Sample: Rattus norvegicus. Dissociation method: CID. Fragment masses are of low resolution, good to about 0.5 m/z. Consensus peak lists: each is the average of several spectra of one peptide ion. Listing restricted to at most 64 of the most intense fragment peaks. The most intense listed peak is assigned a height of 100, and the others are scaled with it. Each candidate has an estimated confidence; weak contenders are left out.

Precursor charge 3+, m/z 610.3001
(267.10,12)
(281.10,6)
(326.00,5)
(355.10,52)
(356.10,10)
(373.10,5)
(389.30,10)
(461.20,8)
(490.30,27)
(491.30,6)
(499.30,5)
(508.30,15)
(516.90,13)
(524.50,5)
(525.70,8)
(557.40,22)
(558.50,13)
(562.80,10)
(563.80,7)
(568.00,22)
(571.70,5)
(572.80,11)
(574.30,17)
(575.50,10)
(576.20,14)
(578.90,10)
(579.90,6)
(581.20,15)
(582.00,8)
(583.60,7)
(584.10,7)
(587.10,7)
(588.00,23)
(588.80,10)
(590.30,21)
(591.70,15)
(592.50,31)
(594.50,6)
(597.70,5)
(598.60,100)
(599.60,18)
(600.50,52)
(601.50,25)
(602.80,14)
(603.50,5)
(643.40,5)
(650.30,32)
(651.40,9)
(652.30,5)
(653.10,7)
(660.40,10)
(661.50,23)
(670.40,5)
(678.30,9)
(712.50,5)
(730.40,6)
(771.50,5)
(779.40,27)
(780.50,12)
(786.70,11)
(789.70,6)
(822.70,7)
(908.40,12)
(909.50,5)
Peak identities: 389.30 y3, 490.30 y4, 650.30 y5, 779.40 y6, 908.40 y7, 576.20 y9^2, 786.70 y13^2, 508.30 b4, 678.30 b6, 461.20 b8^2, 525.70 b9^2, 590.30 b10^2, 670.40 b11^2, 771.50 b13^2, 660.40 b6-H2O, 516.90 b9-H2O^2, 661.50 y11^2 or b11-H2O^2, 651.40 y5 M+1, 780.50 y6 M+1, 909.50 y7 M+1
Proposed peptides:
* EKLHAVNEEEC(cam)TTLR	99%
Modifications: carbamidomethylation on C11; Elemental formula: C75H125N23O28S; Calculated monoisotopic mass: 1827.8785 Da; Matched intensity: 31%; Taxon: Rattus norvegicus; Stretches of unproven order: E1-K2, L3-H4, A5-V6, N7-E8, L14-R15